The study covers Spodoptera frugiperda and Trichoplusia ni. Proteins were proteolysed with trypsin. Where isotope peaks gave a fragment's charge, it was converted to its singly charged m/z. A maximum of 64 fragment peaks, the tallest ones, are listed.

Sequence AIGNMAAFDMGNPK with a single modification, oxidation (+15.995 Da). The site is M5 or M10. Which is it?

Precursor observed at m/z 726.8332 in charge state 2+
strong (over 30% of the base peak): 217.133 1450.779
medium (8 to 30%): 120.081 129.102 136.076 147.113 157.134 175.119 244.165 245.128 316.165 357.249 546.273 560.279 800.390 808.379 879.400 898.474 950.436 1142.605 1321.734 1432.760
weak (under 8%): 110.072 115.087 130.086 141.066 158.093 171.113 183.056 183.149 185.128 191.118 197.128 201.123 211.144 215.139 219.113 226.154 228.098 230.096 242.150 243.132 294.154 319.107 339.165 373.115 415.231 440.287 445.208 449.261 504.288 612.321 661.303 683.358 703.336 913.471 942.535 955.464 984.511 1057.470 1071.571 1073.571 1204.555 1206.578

There is a fit between y5 at 546.273, y7 at 808.379 and y8 at 879.400 and M5, and none between y5 at 546.273, y7 at 808.379 and y8 at 879.400 and M10. The residue carrying it is M5: AIGNM[Oxidation]AAFDMGNPK.

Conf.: firm
Identified fragments:
120.08,imm F
129.10,y1-H2O
130.09,y1-NH3
147.11,y1
157.13,a2
185.13,b2
226.15,y2-H2O
242.15,b3
244.17,y2
319.11,int. GNM[Oxidation]
339.17,b4-NH3
415.23,y4
546.27,y5
661.30,y6
808.38,y7
879.40,y8
950.44,y9